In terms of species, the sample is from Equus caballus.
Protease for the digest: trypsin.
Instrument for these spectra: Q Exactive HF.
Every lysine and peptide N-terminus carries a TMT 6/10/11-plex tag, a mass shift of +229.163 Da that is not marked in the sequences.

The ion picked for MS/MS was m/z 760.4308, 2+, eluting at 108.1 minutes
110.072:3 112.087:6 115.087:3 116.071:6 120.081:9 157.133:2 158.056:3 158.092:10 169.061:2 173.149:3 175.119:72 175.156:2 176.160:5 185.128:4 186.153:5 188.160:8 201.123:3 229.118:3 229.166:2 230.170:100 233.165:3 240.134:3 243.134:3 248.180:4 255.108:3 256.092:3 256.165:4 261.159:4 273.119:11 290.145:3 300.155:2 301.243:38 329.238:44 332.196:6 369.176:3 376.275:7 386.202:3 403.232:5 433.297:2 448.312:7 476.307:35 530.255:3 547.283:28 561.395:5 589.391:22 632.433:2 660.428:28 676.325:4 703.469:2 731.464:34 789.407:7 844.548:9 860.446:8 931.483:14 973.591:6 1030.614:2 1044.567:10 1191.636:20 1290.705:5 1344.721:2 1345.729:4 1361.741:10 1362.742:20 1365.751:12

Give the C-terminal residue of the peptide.
Arginine, written R.

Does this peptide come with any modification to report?
No modification to report.

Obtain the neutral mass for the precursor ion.
1518.847 Da, obtained as 2 × (m/z − 1.00728).

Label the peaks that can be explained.
- y1 +R, 175.12
- y2 +D, 290.15
- y3 +L, 403.23
- y5 +GS, 547.28
- y6 +E, 676.33
- y7 +L, 789.41
- y8 +A, 860.45
- y9 +A, 931.48
- y10 +L, 1044.57
- y11 +F, 1191.64
- b1 +V, 329.24
- b2 +F, 476.31
- b3 +L, 589.39
- b4 +A, 660.43
- b5 +A, 731.46
- b6 +L, 844.55
- b7 +E, 973.59
- b8 +G, 1030.61
- y1-NH3, 158.09
- y2-NH3, 273.12
- y3-NH3, 386.20
- y5-NH3, 530.26
- a1, 301.24
- a2, 448.31
- a3, 561.40
- a4, 632.43
- a5, 703.47
- int. LA-CO, 157.13
- int. LA, 185.13
- int. SL, 201.12
- int. LD, 229.12
- int. FL-CO, 233.17
- int. LE, 243.13
- int. LAA, 256.17
- int. FL, 261.16
- int. LEG, 300.16
- int. FLA, 332.20
- R-NH3 immonium, 112.09
- F immonium, 120.08
- intact tag, 230.17

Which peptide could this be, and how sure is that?
  VFLAALEGSLDR	0.99

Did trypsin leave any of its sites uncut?
None.

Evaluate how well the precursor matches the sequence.
By calculation the m/z is 760.4377, which means an error of -9.1 ppm.